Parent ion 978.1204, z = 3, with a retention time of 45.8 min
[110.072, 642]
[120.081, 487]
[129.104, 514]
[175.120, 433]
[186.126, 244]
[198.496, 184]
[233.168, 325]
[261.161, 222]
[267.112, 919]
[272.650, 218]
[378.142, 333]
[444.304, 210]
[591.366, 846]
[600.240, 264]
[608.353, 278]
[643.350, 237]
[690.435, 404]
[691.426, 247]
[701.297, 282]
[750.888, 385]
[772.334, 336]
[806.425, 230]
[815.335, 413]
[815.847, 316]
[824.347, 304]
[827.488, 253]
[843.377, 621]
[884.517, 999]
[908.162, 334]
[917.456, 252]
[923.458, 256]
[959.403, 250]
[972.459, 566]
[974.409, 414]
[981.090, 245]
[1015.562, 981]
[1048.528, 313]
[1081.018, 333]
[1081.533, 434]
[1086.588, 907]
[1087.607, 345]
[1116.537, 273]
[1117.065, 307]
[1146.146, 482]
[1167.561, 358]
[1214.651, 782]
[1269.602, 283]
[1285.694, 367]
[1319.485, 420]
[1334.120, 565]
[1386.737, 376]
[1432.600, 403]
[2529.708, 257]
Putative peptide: HEEGFTAAMDDDLNTAQAMGHVFGLVR
P(correct): 99%
Monoisotopic mass: 2931.3280 Da; Share of listed intensity explained: 67%; Cleavages seen: 19 of 26; Source protein: Cysteine--tRNA ligase (cysS, A0A4P6HKR2); Residues: 350-376; Observed mass: 2931.339 Da; Order taken from the database: H1-E2, E3-F5, G24-V26
Interpreted peaks:
ion	m/z
H immonium	110.072
F immonium	120.081
y1	175.120
b2	267.112
b3-H2O	378.142
y4	444.304
y5	591.366
b5	600.240
y12++	643.350
y6	690.435
b6	701.297
y14++	750.888
b7	772.334
b15-H2O++	815.335
b15++	824.347
y7	827.488
b8	843.377
y8	884.517
b18++	959.403
precursor-NH3+++	972.459
b9	974.409
y9	1015.562
y20++	1081.018
y10	1086.588
y21++	1116.537
y11	1214.651
y12	1285.694
b12	1319.485
y13	1386.737
b13	1432.600

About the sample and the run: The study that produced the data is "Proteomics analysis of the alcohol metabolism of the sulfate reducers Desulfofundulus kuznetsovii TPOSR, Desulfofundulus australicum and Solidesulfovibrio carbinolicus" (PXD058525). Sample details: material: cells; genotype: wild type; treatment: electron donor: methanol; dose: 20 mM; medium: sulfate basal medium with cobalt and vitamin B12; time: mid-exponential phase. The peptides result from digestion with trypsin. The instrument in this experiment was Orbitrap Exploris 480; ions were fragmented by HCD.